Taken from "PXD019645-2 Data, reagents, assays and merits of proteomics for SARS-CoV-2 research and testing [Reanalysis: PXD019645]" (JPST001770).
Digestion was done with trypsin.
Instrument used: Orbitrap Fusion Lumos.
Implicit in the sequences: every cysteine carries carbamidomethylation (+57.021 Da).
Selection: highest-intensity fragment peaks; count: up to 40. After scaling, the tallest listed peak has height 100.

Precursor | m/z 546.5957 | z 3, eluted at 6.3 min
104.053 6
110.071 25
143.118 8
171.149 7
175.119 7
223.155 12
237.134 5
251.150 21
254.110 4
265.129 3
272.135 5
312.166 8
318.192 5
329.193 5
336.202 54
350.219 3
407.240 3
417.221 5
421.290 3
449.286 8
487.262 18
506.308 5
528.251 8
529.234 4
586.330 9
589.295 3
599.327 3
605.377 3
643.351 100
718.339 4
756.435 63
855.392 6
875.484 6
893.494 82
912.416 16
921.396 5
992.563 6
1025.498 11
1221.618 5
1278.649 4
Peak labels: y1+ at 175.119; y5+ at 589.295; y6+ at 718.339; y7+ at 855.392; y8+ at 912.416; y9+ at 1025.498; y11+ at 1221.618; y12+ at 1278.649; imm(M) at 104.053; imm(H) at 110.071
Assignment: MNNGPVLGHEEEVGR 99%
Elemental formula: C67H108N22O24S; Bonds covered: 8 of 14; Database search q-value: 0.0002; Neutral mass: 1636.765 Da; Order not fixed by the main ion series: M1-N3, P5-V6, E11-G14